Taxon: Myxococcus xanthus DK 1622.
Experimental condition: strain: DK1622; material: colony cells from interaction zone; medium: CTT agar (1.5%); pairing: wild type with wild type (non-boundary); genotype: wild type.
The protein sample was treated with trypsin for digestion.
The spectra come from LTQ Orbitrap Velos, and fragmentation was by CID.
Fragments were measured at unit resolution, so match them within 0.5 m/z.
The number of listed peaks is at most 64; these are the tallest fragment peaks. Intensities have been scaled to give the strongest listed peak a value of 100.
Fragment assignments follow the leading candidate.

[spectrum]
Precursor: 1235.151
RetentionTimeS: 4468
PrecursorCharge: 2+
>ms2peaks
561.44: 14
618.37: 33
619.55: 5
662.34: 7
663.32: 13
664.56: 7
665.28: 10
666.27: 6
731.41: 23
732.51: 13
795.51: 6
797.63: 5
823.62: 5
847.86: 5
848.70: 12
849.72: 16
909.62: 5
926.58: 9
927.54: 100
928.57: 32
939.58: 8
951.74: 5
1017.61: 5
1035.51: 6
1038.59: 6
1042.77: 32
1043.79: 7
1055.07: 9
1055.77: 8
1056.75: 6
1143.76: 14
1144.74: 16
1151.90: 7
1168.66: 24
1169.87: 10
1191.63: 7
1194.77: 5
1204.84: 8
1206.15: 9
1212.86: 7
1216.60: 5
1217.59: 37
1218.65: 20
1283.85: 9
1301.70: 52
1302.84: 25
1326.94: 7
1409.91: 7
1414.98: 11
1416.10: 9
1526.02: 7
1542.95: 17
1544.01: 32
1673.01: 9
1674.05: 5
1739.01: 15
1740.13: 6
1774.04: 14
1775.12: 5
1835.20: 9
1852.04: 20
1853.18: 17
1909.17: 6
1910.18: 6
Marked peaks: y5+ (561.44) | y6+ +G (618.37) | y7+ +L (731.41) | y9+ +PV (927.54) | y10+ +D (1042.77) | y11+ +T (1143.76) | y13+ +AS (1301.70) | y14+ +I (1414.98) | y15+ +E (1544.01) | y16+ +E (1673.01) | y17+ +T (1774.04) | y18++ +Q (951.74) | b7+ (797.63) | b8+ +E (926.58) | b9+ +E (1055.77) | b10+ +I (1168.66) | b12+ +AS (1326.94) | b14+ +TD (1542.95) | b16+ +PV (1739.01) | b17+ +L (1852.04) | b18+ +G (1909.17) | y12-H2O+ (1212.86) | y13-H2O+ (1283.85) | b9-NH3+ (1038.59) | b10-NH3+ (1151.90) | b13-H2O+ (1409.91) | b17-NH3+ (1835.20) | y6+ isotope (619.55) | y7+ isotope (732.51) | y9+ isotope (928.57) | y10+ isotope (1043.79) | b9+ isotope (1056.75) | y13+ isotope (1302.84) | y14+ isotope (1416.10) | y16+ isotope (1674.05) | b16+ isotope (1740.13) | y17+ isotope (1775.12) | b17+ isotope (1853.18) | b18+ isotope (1910.18)
First choice: LVINQQTEEIASTDPVLGPTTSR (99%)
Elemental formula: C105H177N29O39; Monoisotopic mass: 2468.2758 Da; Intensity explained: 72%; Protein: General secretion pathway protein D (gspD, Q1D9E0); Order not fixed by the main ion series: L1-Q5, A11-S12, P15-V16, P19-R23